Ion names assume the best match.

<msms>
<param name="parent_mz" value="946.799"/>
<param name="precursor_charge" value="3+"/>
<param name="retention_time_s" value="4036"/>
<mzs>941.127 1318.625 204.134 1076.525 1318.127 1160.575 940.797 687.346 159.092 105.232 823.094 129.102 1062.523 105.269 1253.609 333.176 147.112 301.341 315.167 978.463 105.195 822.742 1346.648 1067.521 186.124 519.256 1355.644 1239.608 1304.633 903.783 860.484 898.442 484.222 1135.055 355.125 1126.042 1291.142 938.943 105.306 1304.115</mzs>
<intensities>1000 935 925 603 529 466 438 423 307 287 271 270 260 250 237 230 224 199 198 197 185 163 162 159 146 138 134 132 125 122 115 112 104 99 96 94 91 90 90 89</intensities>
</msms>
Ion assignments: y1-H2O 129.102; y1 147.112; imm. W 159.092; y2-H2O 186.124; y2 204.134; y3-H2O 315.167; y3 333.176; b3-H2O 355.125; int PAWE 484.222; y4 519.256; y6 687.346; y24³⁺ 903.783; parent-H2O³⁺ 940.797; parent-NH3³⁺ 941.127; b17²⁺ 978.463; b19-H2O²⁺ 1067.521; b19²⁺ 1076.525; y20-NH3²⁺ 1126.042; b21²⁺ 1160.575; b22²⁺ 1253.609; y23²⁺ 1291.142; b23²⁺ 1318.127; b23²⁺ 13C 1318.625; b24²⁺ 1346.648
Proposed peptide: EQDVVQGWRETSPTRGEPVPAWEGK 0.90
PTMs: none; Elemental formula: C124H188N36O41; Theoretical neutral mass: 2837.3733 Da; Share of listed intensity explained: 76%; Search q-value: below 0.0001; Protein: Microtubule-associated protein 1A (Map1a, Q9QYR6); Neutral mass: 2837.375 Da; Order not fixed by the main ion series: D3-E17, P18-V19, P20-A21

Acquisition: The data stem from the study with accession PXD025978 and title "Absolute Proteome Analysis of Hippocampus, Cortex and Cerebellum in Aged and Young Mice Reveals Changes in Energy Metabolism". The origin of the sample is Mus musculus. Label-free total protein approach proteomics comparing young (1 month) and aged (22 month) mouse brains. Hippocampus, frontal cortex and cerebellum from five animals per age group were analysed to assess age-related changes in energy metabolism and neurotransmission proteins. Digestion: trypsin. Instrument used: Q Exactive HF. Fragmentation used: HCD.